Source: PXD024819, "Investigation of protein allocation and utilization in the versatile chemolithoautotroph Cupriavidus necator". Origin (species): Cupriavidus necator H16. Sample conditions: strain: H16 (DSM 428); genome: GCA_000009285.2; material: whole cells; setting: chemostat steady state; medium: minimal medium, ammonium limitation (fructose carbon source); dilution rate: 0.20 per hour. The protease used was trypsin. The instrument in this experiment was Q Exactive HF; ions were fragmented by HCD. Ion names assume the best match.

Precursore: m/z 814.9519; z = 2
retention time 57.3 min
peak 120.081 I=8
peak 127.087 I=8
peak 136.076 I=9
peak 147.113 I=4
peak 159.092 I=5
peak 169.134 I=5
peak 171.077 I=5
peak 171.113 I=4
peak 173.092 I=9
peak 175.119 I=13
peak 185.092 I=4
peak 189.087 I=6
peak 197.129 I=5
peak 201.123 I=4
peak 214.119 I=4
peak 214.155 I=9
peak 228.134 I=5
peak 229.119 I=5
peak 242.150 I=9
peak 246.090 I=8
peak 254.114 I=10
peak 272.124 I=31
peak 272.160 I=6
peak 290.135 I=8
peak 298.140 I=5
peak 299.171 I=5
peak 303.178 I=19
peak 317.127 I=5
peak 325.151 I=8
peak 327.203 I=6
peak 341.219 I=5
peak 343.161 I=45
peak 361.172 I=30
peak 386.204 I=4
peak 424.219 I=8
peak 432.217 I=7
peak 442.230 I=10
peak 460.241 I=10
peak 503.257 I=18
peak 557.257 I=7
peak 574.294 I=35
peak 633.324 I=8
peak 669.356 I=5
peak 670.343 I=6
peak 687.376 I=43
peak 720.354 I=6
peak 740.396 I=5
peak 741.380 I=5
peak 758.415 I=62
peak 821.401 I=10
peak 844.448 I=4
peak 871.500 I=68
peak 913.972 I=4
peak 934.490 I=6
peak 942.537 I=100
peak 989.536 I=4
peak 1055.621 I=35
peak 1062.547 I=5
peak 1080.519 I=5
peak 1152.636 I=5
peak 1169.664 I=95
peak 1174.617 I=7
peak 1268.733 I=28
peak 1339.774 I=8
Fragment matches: y1 +R at 175.119 | y3 +GA at 303.178 | y4 +E at 432.217 | y5 +A at 503.257 | y12 at 1169.664 | y13 +V at 1268.733 | y14 +A at 1339.774 | b2 +ST at 189.087 | b3 +T at 290.135 | b4 +A at 361.172 | b5 +V at 460.241 | y12-17 at 1152.636 | b2-18 at 171.077 | b3-18 at 272.124 | b4-18 at 343.161 | b5-18 at 442.230 | b6-17 at 557.257 | b7-18 at 669.356 | b7-17 at 670.343 | b8-18 at 740.396 | b8-17 at 741.380 | AV internal at 171.113 | TA internal at 173.092 | VN internal at 214.119 | NL internal at 228.134 | TAV internal at 272.160 | NLA internal at 299.171 | VNL internal at 327.203 | TAVN internal at 386.204
Top candidate: STTAVNLALALAAEGAR - 99%
Calculated mass: 1627.8893 Da
Cleavages seen: 8 of 16
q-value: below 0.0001
Neutral mass: 1627.889 Da
Residues whose order the peaks leave open: S1-T2, N6-A12, G15-A16
Another precursor seems to contribute: MNAQDVAAYLQSHPEFFEEHAELLAAVQLTSPHSHR/5 at m/z 815.60, with b2 at 246.090 | b3 at 317.127 | y5 at 633.324 | y6 at 720.354 | y7 at 821.401 | y8 at 934.490 | y9 at 1062.547